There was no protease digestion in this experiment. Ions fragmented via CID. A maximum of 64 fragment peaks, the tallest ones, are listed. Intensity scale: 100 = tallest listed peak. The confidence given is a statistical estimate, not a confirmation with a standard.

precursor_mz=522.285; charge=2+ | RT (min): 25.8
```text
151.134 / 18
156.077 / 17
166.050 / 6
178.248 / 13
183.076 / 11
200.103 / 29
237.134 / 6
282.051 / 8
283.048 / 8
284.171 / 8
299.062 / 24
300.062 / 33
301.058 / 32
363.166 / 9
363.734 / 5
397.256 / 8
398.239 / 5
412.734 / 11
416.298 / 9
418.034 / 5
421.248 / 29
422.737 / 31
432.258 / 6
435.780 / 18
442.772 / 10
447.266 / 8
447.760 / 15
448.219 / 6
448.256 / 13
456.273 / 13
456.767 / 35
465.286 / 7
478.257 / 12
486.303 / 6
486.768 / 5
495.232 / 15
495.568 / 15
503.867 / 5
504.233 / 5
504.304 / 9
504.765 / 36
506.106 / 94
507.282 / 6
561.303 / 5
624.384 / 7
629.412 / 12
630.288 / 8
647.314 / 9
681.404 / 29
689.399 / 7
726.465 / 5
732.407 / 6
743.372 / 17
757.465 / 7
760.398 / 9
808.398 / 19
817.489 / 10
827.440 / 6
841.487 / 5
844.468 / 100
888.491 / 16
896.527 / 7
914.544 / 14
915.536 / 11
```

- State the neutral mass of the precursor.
  M = (m/z − 1.00728) × 2 = 1042.555 Da.

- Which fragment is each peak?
  156.077 y1; 284.171 y2; 397.256 y3; 624.384 y5; 681.404 y6; 844.468 y7; 422.737 y7(2+); 486.768 y8(2+); 200.103 b2; 363.166 b3; 647.314 b6; 760.398 b7; 888.491 b8; 827.440 y7-NH3; 478.257 y8-NH3(2+); 183.076 b2-NH3; 630.288 b6-NH3; 743.372 b7-NH3; 732.407 a7; 398.239 GNIL internal; 448.219 YGNI internal

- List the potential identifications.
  {"AQYGNILKH": 0.99}
Further peaks fit a co-eluting peptide: ATLQNVLRK (2+, m/z 521.82): 416.298 y3; 629.412 y5; 757.465 y6; 896.527 b8